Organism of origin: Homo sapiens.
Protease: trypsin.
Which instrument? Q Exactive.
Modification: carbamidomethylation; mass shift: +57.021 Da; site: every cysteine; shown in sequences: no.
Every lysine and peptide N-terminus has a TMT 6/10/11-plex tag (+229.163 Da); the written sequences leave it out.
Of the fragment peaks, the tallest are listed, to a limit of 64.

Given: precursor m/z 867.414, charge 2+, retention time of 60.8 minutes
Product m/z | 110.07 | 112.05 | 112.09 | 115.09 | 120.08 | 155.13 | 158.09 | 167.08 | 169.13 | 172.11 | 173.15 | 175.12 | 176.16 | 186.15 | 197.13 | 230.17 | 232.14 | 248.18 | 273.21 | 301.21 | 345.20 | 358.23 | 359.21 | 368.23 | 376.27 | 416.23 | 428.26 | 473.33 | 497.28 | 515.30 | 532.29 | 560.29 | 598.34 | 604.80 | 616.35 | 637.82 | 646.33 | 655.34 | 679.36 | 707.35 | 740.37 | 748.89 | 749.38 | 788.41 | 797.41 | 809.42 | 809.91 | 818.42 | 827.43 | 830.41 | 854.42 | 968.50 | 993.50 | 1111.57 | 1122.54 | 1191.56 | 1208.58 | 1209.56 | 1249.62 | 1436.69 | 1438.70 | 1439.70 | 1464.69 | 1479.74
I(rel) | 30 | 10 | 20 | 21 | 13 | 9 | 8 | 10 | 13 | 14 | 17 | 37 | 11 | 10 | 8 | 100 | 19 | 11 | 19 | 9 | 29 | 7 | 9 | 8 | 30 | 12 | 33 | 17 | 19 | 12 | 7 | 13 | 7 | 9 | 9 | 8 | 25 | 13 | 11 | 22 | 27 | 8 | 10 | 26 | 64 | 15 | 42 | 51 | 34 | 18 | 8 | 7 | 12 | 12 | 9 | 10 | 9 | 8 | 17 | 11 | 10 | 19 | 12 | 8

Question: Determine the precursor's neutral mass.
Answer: 1732.813 Da, obtained as 2 × (m/z − 1.00728).

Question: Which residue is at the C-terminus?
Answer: R, that is, arginine.

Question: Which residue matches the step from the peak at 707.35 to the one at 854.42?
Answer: They sit 147.07 apart, and that matches phenylalanine (F) (residue mass 147.07).

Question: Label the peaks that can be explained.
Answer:
- 175.12: y1
- 232.14: y2
- 428.26: y4
- 345.20: b1
- 560.29: b3
- 707.35: b4
- 854.42: b5
- 158.09: y1-NH3
- 497.28: y5-H3PO4
- 646.33: y11-H3PO4²⁺
- 993.50: b6-NH3
- 1122.54: b7-NH3
- 1208.58: b8-H3PO4
- 604.80: b8-H3PO4²⁺
- 532.29: a3
- 679.36: a4
- 818.42: prec-H3PO4²⁺
- 112.09: immonium R-NH3
- 120.08: immonium F
- 230.17: intact tag

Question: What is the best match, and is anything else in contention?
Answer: DNTFFRES[Phospho]PVGR
How sure: 99%

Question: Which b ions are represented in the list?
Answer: b1, b3, b4 and b5.

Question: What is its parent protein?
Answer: Periphilin-1 (PPHLN1, Q8NEY8), residues 126 to 137.

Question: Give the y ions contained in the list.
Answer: y1, y2 and y4.